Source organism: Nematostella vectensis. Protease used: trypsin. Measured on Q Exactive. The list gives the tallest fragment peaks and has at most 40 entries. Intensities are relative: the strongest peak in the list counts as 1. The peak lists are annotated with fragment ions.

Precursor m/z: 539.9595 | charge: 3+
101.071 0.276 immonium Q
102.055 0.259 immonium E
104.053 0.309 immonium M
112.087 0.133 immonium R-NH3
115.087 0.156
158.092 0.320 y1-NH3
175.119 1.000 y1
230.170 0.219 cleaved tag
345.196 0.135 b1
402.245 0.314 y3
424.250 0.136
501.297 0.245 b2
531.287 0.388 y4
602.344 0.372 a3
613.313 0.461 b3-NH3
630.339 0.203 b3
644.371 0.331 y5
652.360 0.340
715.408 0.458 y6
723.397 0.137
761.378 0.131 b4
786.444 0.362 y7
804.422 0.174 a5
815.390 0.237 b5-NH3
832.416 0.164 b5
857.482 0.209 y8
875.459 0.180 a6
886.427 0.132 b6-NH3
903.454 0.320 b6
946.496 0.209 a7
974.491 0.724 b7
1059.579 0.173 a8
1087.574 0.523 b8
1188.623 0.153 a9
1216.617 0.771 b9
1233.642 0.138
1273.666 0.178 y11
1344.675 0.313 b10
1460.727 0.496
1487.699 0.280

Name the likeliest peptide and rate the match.
[+229.1629]-DREMAAALEQVR
P(correct): 99%

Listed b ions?
b1, b2, b3, b4, b5, b6, b7, b8, b9 and b10.

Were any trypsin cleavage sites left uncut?
No cut occurred after R2, so the count is 1.

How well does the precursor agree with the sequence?
theoretical_mz=539.9575; error=+3.7 ppm.